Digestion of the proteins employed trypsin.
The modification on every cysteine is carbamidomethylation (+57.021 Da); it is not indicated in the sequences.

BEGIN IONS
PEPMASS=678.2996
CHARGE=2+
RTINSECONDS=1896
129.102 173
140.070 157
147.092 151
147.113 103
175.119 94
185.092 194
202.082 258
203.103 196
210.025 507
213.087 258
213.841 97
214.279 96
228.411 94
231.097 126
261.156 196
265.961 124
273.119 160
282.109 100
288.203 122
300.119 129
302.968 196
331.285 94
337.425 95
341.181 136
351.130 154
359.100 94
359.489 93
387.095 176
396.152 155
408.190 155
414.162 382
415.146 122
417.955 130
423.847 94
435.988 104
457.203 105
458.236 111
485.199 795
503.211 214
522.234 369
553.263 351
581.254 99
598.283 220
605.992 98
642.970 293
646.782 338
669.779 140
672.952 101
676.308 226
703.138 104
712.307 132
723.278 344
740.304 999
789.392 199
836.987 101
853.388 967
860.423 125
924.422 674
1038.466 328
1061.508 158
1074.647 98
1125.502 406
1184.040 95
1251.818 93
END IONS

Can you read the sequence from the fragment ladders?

The precursor, m/z 678.2996 with charge state 2+, has neutral mass 1354.585 Da.

y series, reading in from the C-terminus, initial value water plus a proton (19.018):
y1 147.113: +128.095 = K
y2 261.156: +114.043 = N
y3 408.190: +147.034 = M(+15.99)
y4 522.234: +114.044 = N
y ion 740.304: +218.070 = a gap that could be A + M(+15.99), or M + S
y ion 853.388: +113.084 = L/I
y ion 924.422: +71.034 = A
y ion 1038.466: +114.044 = N
y ion 1125.502: +87.036 = S
Spacing between the final y ion and MH+: 230.09 = a gap that could be E + T, or M + V

The b ions, taken from the N-terminus, build up from a proton (1.007):
b2 231.097: +230.090 = a gap that could be E + T, or M + V
b ion 503.211: +272.114 = an unassigned stretch

Reading, N- to C-terminus: [gap 230.090]SNAL[gap 218.070]NM(+15.99)NK (unresolved stretches are given as masses). L is written for L/I.

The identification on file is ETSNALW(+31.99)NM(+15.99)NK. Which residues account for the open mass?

The gap of 230.090 is ET, calculated 230.090.
The gap of 218.070 is W(+31.99), calculated 218.069.
Its calculated mass is 1354.582 Da, and the precursor gives 1354.585.

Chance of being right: 0.90
Fragment annotation:
129.10 y1-18
147.11 y1
202.08 int. SN
203.10 a2
213.09 b2-18
231.10 b2
261.16 y2
273.12 int. SNA
300.12 b3-18
408.19 y3
414.16 b4-18
415.15 b4-17
458.24 y4-64
485.20 b5-18
503.21 b5
522.23 y4
598.28 b6-18
669.78 precursor-17^2
676.31 y5-64
723.28 y5-17
740.30 y5
789.39 y6-64
853.39 y6
860.42 y7-64
924.42 y7
1038.47 y8
1061.51 y9-64
1125.50 y9